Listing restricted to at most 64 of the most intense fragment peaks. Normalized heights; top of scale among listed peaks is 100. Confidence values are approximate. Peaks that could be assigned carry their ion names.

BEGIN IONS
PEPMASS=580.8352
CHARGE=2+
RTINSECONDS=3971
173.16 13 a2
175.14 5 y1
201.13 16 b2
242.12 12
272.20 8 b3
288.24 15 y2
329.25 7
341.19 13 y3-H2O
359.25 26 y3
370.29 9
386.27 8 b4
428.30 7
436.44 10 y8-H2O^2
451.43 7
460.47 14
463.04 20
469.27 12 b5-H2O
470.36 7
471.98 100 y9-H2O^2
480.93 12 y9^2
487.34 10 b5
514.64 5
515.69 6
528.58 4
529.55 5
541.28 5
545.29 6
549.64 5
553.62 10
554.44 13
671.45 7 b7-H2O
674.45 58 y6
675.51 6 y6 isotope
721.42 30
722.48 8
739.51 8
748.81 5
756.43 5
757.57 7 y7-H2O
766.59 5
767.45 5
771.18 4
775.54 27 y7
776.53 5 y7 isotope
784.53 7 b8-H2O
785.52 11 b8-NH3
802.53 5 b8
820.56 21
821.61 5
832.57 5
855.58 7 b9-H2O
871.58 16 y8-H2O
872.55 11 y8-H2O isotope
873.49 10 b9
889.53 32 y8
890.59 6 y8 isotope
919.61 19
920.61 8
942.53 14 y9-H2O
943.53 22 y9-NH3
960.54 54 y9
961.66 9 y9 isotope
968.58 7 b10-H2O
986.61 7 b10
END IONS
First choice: SLANTTTLAIR
ID confidence: 99%
Modified residues: none | Calculated mass: 1159.6561 Da | Error: -0.2 ppm | Matched intensity: 68% | Bonds covered: 7 of 10 | Order not fixed by the main ion series: S1-L2, T6-L8

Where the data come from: Late-log promastigotes were incubated 16 h in serum-free BHT. The supernatant was filtered and ultracentrifuged at 100,000 x g. The pellet was concentrated by short SDS-PAGE, in-gel trypsin digested, desalted on C18, and analysed by reversed-phase LC-MS/MS on an LTQ Orbitrap Velos. Experimental condition: organism: Lotmaria passim; material: extracellular polymeric substances with extracellular vesicles from promastigotes; time: late-log phase; extract: 100,000 x g ultracentrifugation pellet, in-gel trypsin digest. Protein digestion was performed with trypsin. Instrument: LTQ Orbitrap Velos; fragmentation: CID. The fragment scans are low resolution (about ±0.5 m/z).